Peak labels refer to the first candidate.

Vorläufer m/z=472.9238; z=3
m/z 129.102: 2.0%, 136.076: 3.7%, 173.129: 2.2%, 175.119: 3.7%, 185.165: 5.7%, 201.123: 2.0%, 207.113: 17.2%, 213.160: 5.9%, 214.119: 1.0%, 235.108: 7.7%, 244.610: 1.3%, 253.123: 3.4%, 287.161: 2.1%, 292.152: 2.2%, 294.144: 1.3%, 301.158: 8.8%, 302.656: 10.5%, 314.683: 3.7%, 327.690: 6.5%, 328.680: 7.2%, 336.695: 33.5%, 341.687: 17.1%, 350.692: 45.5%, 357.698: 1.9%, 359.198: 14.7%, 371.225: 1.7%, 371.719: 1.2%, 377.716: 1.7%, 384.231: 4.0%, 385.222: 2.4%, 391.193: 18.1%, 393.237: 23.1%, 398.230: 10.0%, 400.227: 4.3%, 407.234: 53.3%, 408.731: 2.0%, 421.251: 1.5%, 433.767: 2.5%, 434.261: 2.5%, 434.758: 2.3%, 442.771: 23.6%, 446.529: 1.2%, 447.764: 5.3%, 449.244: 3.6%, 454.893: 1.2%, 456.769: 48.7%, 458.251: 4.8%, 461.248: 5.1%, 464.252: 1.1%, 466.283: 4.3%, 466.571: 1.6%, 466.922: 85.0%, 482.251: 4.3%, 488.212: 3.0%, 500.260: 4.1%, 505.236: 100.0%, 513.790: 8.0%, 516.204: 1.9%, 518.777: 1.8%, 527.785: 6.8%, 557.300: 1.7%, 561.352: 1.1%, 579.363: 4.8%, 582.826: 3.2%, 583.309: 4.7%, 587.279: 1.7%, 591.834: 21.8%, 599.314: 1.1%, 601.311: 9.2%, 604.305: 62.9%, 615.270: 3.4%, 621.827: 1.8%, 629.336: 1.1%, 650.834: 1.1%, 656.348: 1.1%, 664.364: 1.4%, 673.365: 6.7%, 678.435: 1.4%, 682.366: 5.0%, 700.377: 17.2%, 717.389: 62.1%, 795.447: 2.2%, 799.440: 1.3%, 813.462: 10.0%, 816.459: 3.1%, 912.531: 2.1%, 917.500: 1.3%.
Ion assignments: 175.119 (y1 +R) | 391.193 (y3 +SE) | 505.236 (y4 +N) | 253.123 (y4(2+)) | 604.305 (y5 +V) | 302.656 (y5(2+)) | 717.389 (y6 +L) | 359.198 (y6(2+)) | 816.459 (y7 +V) | 408.731 (y7(2+)) | 917.500 (y8 +T) | 527.785 (y9(2+) +H) | 591.834 (y10(2+) +K) | 673.365 (y11(2+) +Y) | 449.244 (y11(3+)) | 235.108 (b2 +AY) | 500.260 (b4 +KH) | 601.311 (b5 +T) | 301.158 (b5(2+)) | 700.377 (b6 +V) | 350.692 (b6(2+)) | 813.462 (b7 +L) | 407.234 (b7(2+)) | 912.531 (b8 +V) | 456.769 (b8(2+)) | 513.790 (b9(2+) +N) | 621.827 (b11(2+) +SE) | 488.212 (y4-NH3) | 244.610 (y4-NH3(2+)) | 587.279 (y5-NH3) | 294.144 (y5-NH3(2+)) | 518.777 (y9-H2O(2+)) | 582.826 (y10-H2O(2+)) | 664.364 (y11-H2O(2+)) | 482.251 (b4-H2O) | 292.152 (b5-H2O(2+)) | 682.366 (b6-H2O) | 341.687 (b6-H2O(2+)) | 795.447 (b7-H2O) | 398.230 (b7-H2O(2+)) | 447.764 (b8-H2O(2+)) | 207.113 (a2) | 466.922 (prec-H2O(3+)) | 173.129 (int TV-CO) | 185.165 (int VL-CO) | 201.123 (int TV) | 213.160 (int VL) | 214.119 (int VN) | 136.076 (Imm-Y)
Likeliest peptide: AYKHTVLVNSER
How sure: high
Modified residues: none
Monoisotopic mass: 1415.7521 Da
Explained intensity: 81%
Residues the ladder does not order: S10-E11

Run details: Recorded for this sample: run type: standard. Peptide fragmentation: HCD. No biological sample was used; the peptides were synthesised.